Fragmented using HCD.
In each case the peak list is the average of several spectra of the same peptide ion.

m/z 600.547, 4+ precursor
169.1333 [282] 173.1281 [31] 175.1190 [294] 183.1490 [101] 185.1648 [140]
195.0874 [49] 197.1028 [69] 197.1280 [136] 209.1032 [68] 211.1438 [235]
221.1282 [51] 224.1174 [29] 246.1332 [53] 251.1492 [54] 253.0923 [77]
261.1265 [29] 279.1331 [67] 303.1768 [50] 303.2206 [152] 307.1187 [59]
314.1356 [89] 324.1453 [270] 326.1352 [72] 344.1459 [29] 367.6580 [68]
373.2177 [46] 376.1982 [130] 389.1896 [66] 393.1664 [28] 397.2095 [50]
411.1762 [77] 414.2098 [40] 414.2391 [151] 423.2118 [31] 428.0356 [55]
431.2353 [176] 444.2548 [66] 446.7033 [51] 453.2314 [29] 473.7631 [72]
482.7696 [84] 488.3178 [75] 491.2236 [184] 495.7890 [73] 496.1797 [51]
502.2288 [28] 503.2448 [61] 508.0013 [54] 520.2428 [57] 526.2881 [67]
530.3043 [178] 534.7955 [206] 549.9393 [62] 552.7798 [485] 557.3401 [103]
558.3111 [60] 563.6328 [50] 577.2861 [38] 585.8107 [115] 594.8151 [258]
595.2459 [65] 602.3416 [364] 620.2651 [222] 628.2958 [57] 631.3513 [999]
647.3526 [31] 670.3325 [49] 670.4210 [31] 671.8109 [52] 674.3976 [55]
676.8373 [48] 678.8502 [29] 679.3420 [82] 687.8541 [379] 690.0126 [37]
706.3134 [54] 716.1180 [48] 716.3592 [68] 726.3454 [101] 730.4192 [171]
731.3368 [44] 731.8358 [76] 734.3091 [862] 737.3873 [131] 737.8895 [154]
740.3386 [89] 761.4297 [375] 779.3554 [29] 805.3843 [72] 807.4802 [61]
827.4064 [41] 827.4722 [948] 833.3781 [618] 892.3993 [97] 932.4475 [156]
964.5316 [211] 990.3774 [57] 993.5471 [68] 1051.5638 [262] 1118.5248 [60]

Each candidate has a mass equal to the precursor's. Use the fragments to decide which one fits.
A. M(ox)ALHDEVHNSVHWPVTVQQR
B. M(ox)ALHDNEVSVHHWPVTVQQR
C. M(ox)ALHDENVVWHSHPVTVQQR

Choice C, M(ox)ALHDENVVWHSHPVTVQQR.

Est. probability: 0.95
Peaks accounted for:
175.1190 y1
303.1768 y2
431.2353 y3
530.3043 y4
631.3513 y5
730.4192 y6
827.4722 y7
414.2391 y7 2+
964.5316 y8
482.7696 y8 2+
1051.5638 y9
526.2881 y9 2+
594.8151 y10 2+
687.8541 y11 2+
737.3873 y12 2+
690.0126 y17 3+
414.2098 y3-NH3
473.7631 y8-H2O 2+
585.8107 y10-H2O 2+
678.8502 y11-H2O 2+
679.3420 y11-NH3 2+
520.2428 b5-CH4SO
393.1664 WHS-H2O internal
411.1762 WHS internal
423.2118 VWH internal
496.1797 HDEN internal
737.8895 y12 2+ 13C